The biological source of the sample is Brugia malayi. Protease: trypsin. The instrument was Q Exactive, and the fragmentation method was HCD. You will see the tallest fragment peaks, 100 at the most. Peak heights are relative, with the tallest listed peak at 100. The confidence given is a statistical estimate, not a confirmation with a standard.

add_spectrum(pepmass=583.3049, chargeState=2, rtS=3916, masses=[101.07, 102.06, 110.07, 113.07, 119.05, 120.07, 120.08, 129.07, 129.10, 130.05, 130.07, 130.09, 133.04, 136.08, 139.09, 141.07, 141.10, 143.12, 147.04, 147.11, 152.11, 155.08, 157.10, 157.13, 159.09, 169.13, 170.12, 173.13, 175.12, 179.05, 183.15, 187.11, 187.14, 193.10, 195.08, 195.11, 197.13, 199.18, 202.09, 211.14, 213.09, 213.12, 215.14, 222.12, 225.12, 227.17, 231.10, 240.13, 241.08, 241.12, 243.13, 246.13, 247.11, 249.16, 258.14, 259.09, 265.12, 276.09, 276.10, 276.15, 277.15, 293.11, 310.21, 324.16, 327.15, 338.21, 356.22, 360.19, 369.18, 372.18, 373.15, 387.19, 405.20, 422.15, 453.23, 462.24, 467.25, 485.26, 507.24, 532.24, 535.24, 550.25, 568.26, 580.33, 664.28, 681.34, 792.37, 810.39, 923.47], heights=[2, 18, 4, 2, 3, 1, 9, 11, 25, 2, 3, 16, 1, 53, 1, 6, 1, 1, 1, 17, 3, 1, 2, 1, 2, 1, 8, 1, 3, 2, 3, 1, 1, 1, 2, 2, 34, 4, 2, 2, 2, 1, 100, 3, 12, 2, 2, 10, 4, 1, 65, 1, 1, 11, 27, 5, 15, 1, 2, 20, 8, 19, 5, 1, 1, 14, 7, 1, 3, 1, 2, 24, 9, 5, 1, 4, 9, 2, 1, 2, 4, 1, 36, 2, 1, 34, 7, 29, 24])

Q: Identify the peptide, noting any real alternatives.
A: ELLEIYEEK, high

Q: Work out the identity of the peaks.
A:
- a1, 102.06
- y1-H2O, 129.10
- y1-NH3, 130.09
- immonium Y, 136.08
- y1, 147.11
- LL-CO internal, 199.18
- a2, 215.14
- b2-H2O, 225.12
- LL internal, 227.17
- EE-CO internal, 231.10
- EE-H2O internal, 241.08
- b2, 243.13
- IY-CO internal, 249.16
- y2-H2O, 258.14
- EE internal, 259.09
- YE-CO internal, 265.12
- y2, 276.15
- IY internal, 277.15
- YE internal, 293.11
- b3-H2O, 338.21
- b3, 356.22
- y3-H2O, 387.19
- y3, 405.20
- YEE internal, 422.15
- y7-H2O^2, 453.23
- y7^2, 462.24
- b4-H2O, 467.25
- b4, 485.26
- EIYE internal, 535.24
- y4-H2O, 550.25
- y4, 568.26
- b5-H2O, 580.33
- y5, 681.34
- y6-H2O, 792.37
- y6, 810.39
- y7, 923.47

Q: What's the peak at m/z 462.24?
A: The ion observed at m/z 462.24 is y7^2. It represents the last 7 residues (LEIYEEK), charge 2+.

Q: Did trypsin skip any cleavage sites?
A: None.

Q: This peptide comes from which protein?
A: long-chain-fatty-acid--CoA ligase (Bma-acs-4.1, A0A4E9F6P6), residues 121 to 129 (other genes whose proteins hold it: 1).